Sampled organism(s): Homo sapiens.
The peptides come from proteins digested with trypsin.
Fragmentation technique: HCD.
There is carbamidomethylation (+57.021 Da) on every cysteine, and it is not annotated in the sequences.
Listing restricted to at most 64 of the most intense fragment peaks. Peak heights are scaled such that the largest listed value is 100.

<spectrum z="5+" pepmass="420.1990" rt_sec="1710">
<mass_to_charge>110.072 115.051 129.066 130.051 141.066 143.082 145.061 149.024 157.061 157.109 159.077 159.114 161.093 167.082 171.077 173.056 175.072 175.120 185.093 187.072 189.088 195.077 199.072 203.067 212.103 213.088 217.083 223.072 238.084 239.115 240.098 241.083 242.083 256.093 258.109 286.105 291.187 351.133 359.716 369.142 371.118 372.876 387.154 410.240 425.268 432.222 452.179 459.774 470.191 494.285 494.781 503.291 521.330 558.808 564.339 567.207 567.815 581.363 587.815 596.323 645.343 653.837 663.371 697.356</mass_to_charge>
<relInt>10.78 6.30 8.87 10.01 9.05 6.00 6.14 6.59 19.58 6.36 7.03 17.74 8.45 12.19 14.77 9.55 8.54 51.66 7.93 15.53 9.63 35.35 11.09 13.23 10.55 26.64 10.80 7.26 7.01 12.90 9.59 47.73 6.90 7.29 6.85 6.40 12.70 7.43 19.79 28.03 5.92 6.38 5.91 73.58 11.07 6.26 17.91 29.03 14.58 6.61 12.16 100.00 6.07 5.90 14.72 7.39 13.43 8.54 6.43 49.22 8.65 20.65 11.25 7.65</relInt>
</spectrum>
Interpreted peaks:
- y1 +R, 175.120
- y4 +HIR, 581.363
- y4^2, 291.187
- y5^2 +H, 359.716
- y6^2 +T, 410.240
- y7^2 +V, 459.774
- y8^2 +S, 503.291
- y9^2 +E, 567.815
- y10^2 +G, 596.323
- y11^2 +D, 653.837
- y12^2 +S, 697.356
- b3 +EEQ, 387.154
- y1-H2O, 157.109
- y4-NH3, 564.339
- y8-H2O^2, 494.285
- y8-NH3^2, 494.781
- y9-H2O^2, 558.808
- y10-NH3^2, 587.815
- b2-H2O, 241.083
- b3-H2O, 369.142
- b4-H2O, 470.191
- int DG-CO, 145.061
- int GE-CO, 159.077
- int TS-CO, 161.093
- int TS-H2O, 171.077
- int DG, 173.056
- int SD-CO, 175.072
- int GE, 187.072
- int TS, 189.088
- int TD-H2O, 199.072
- int SD, 203.067
- int TD, 217.083
- int TH, 239.115
- int EQ-H2O, 240.098
- int EQ, 258.109
- immonium H, 110.072
Putative peptide: EEQTDTSDGESVTHHIRR (prob. 99%)
Elemental formula: C83H133N29O35; Intensity explained: 70%; Backbone bonds with an ion: 11 of 17; Protein: Guanine nucleotide-binding protein-like 1 (GNL1, P36915); Residues: 45-62; Taxon: Homo sapiens; Precursor neutral mass: 2095.959 Da